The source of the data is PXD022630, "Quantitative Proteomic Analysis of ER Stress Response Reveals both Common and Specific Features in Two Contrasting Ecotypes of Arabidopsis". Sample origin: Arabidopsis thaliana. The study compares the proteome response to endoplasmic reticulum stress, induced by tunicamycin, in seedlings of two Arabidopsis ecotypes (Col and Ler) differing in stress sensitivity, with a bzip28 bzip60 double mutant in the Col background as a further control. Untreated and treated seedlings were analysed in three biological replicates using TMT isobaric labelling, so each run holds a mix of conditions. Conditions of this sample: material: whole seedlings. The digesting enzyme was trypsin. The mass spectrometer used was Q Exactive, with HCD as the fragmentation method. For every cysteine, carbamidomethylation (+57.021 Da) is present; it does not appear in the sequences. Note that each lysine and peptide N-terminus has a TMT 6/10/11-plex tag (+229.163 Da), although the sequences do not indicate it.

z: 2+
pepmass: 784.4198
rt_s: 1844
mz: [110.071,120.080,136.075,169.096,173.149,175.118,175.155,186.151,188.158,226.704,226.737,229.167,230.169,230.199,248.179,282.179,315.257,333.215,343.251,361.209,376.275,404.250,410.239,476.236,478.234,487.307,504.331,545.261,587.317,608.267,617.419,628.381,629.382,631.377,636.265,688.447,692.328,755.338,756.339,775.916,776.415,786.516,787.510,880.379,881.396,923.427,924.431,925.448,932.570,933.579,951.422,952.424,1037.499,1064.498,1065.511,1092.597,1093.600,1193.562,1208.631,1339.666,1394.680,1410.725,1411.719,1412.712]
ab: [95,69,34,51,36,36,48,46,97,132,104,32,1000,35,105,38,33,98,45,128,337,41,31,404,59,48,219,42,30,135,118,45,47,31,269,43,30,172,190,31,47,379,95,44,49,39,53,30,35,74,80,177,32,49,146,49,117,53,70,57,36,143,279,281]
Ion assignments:
ion	m/z
y1 +K	376.275
y2 +Q	504.331
y3 +L	617.419
y4 +A	688.447
y6 +FP	932.570
y7 +C	1092.597
b1 +M	361.209
b2 +D	476.236
b3 +C	636.265
b5 +FP	880.379
b6 +A	951.422
b7 +L	1064.498
y2-NH3	487.307
a1	333.215
a3	608.267
a6	923.427
p-NH3^2	775.916
PAL internal	282.179
PALQ internal	410.239
imm(F)	120.080
tag ion	230.169
p-NH3^2 13C	776.415
b5 13C	881.396
Top hit: MDCFPALQK (almost certain, 99%)
Molecular formula: C64[13C]8H116N14[15N]2O18S2
Calculated monoisotopic mass: 1566.8304 Da
Precursor mass error: -3.4 ppm
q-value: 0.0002
Protein: Protein transport protein SEC13 homolog B (SEC13B, O64740)
Location: 200-208
Species: Arabidopsis thaliana